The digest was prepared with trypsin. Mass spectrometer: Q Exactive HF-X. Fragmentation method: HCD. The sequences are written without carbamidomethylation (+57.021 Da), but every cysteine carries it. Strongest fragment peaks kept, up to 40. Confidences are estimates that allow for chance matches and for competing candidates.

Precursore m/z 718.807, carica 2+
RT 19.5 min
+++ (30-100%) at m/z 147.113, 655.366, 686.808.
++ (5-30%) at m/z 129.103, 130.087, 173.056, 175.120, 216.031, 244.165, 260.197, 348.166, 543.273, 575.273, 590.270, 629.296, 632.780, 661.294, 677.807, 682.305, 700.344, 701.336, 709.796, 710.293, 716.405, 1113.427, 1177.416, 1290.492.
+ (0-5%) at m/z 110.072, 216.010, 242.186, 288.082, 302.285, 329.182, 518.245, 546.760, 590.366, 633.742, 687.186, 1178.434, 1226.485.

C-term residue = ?
It is lysine (K).

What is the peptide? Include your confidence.
DGN[Deamidated]GGGM[Oxidation]DNRGELK (0.99)

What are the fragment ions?
129.103 [y1-H2O], 130.087 [y1-NH3], 147.113 [y1], 173.056 [b2], 242.186 [y2-H2O], 260.197 [y2], 288.082 [b3], 518.245 [y9^2], 543.273 [y11-CH4SO^2], 546.760 [y10^2], 575.273 [y11^2], 629.296 [y13-CH4SO^2], 632.780 [y12^2], 661.294 [y13^2], 686.808 [precursor-CH4SO^2], 709.796 [precursor-H2O^2], 710.293 [precursor-NH3^2], 716.405 [y6], 1113.427 [b12-CH4SO], 1177.416 [b12], 1290.492 [b13]

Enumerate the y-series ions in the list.
y1, y2, y6, y9, y10, y11, y12 and y13.